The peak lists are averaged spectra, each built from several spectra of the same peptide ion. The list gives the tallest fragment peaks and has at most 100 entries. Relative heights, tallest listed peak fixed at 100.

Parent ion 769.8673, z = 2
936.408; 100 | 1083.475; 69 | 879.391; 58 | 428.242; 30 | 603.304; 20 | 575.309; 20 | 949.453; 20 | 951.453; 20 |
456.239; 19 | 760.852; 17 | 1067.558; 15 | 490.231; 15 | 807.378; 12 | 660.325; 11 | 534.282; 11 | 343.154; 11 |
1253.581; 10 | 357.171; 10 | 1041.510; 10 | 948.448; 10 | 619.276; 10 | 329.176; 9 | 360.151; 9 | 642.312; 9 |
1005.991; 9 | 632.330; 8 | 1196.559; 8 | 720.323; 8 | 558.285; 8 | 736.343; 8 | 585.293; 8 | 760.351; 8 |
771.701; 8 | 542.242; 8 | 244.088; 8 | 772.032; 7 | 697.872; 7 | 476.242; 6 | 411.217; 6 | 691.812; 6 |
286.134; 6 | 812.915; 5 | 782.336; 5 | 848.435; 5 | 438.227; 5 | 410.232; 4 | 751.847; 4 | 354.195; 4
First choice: VGEGLFGPYEWER
Conf.: confident
Other contenders: nothing close
PTMs: none
Calculated monoisotopic mass: 1537.7201 Da
Bonds covered: 10 of 12
Peak assignments:
int. GEG 244.088
b3 286.134
b4 343.154
int. GEGL 357.171
a5 428.242
b5-H2O 438.227
b5 456.239
y3 490.231
y8^2 542.242
a6 575.309
b6-H2O 585.293
b6 603.304
y4 619.276
a7 632.330
b7-H2O 642.312
b7 660.325
y11^2 691.812
y12^2 720.323
p-H2O^2 760.852
y5 782.336
y6 879.391
y7 936.408
y8 1083.475
y9 1196.559
y10 1253.581

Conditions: Organism: Zea mays. Fragmentation = CID.